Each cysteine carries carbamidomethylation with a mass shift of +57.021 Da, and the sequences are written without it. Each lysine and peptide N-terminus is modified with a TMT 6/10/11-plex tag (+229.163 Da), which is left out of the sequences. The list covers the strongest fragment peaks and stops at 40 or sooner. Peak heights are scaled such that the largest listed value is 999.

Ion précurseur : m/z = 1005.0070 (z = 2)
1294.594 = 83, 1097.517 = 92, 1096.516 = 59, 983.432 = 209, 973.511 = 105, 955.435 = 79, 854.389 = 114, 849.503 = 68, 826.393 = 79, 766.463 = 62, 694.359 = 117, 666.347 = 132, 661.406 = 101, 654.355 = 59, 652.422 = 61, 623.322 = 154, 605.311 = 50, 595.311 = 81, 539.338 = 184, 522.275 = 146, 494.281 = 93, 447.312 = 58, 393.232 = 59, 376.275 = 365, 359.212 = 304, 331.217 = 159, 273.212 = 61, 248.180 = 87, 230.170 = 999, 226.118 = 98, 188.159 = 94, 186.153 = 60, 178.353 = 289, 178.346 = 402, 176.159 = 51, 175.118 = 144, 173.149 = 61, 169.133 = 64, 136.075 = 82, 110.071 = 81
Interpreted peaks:
- y1 +K, 376.275
- y2 +Y, 539.338
- y3 +I, 652.422
- y4 +N, 766.463
- b1 +E, 359.212
- b2 +Y, 522.275
- b3 +T, 623.322
- b4 +A, 694.359
- b5 +C, 854.389
- b6 +E, 983.432
- b7 +L, 1096.516
- y5-CH4SO, 849.503
- b3-H2O, 605.311
- a1, 331.217
- a2, 494.281
- a5, 826.393
- a6, 955.435
- Imm-Y, 136.075
- intact tag, 230.170
Rank 1: EYTACELM[+15.9949]NIYK
Posterior probability: 99%
Modifications: oxidation on M8
Chemical formula: C83[13C]8H143N17[15N]2O27S2
Calculated monoisotopic mass: 2008.0051 Da
Mass error: -2.8 ppm
Matched intensity: 60%
Cleavages seen: 11 of 11
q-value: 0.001
Order not shown by the fragments: none

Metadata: The study covers Homo sapiens and Mus musculus. Protein cleavage by trypsin. Data were collected with HCD fragmentation on LTQ Orbitrap.